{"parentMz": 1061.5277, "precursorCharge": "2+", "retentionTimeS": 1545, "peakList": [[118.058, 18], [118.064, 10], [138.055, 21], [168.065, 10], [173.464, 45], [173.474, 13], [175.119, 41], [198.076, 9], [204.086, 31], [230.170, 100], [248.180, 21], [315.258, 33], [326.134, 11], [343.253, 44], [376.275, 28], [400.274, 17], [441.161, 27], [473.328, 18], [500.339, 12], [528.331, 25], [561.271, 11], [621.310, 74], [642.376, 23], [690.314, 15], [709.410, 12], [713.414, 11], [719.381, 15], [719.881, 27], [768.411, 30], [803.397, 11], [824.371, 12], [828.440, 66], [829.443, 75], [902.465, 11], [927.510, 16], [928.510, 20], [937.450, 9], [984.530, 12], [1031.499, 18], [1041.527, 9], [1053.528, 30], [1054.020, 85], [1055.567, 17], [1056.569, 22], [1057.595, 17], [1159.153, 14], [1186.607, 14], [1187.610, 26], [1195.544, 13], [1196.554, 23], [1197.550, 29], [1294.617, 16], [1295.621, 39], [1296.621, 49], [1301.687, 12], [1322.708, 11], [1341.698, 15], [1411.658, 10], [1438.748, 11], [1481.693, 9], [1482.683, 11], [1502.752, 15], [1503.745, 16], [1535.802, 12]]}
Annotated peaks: y1 at 175.12; y5 at 621.31; y11 at 1195.54; y12 at 1294.62; b1 at 343.25; b2 at 400.27; b3 at 528.33; b4 at 642.38; b5 at 713.41; b6 at 828.44; b7 at 927.51; b8 at 984.53; b9 at 1055.57; b10 at 1186.61; a1 at 315.26; a3 at 500.34; tag ion at 230.17; b9+i at 1056.57
Suggested sequence: [+229.1629]-LGQNADVGAMISDNNFAR
Estimated confidence: 99%
Modified residues: a TMT 6/10/11-plex tag on the N-terminus
Chemical formula: C86[13C]4H145N26[15N]O30S
Monoisotopic mass: 2121.0476 Da
Precursor error: -3.2 ppm
Share of listed intensity explained: 36%
Bonds covered: 12 of 17
Observed mass: 2121.041 Da
Stretches of unproven order: I11-D13, N14-A17

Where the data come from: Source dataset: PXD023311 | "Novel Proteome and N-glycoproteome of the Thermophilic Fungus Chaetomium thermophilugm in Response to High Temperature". The sample was obtained from Thermochaetoides thermophila. Sample conditions: strain: CGMCC 3.17990; material: mycelium; medium: CCM medium; time: 3 days growth; temperature: 30, 50 and 55 °C mixed in one TMT set; fraction: 4. Peptides were produced with trypsin as the protease. Data were collected with HCD fragmentation on Q Exactive Plus.